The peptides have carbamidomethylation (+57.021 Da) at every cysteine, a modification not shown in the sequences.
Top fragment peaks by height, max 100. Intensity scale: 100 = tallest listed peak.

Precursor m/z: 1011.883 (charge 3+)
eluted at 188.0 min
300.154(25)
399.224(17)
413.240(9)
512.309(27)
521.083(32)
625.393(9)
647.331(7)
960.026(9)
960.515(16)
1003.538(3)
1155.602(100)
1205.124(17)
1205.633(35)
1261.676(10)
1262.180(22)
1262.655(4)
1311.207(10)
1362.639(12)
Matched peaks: 647.33 [y6+]; 960.52 [y9+ +VVD]; 960.03 [y18++]; 1155.60 [y21++ +PMY]; 1205.12 [y22++ +V]; 1261.68 [y23++ +I]; 1311.21 [y24++ +V]; 300.15 [b3+ +LDA]; 413.24 [b4+ +I]; 512.31 [b5+ +V]; 625.39 [b6+ +I]; 399.22 [int(DAIV)]; 1205.63 [y22++ iso1]; 1262.18 [y23++ iso1]
Peptide call: LDAIVIVPMYPHTLSGRPIVVDGNSELK (confidence 90%)
Mods: none; Theoretical neutral mass: 3032.6369 Da; Explained intensity: 86%; Backbone bonds with an ion: 8 of 27; Protein match: NAD kinase (nadK, Q88LC3); Protein's organism: Pseudomonas putida

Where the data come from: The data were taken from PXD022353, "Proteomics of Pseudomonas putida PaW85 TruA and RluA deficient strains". The sample was sourced from Pseudomonas putida KT2440. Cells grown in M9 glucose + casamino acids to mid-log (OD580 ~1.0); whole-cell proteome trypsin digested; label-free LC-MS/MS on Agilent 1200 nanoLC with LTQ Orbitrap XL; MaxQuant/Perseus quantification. The sample: strain: PaW85 (KT2440 isogenic); material: whole cells; genotype: wild type; medium: M9 glucose + casamino acids; time: mid-log phase. Peptides were generated by digestion with trypsin. The instrument in this experiment was LTQ Orbitrap XL.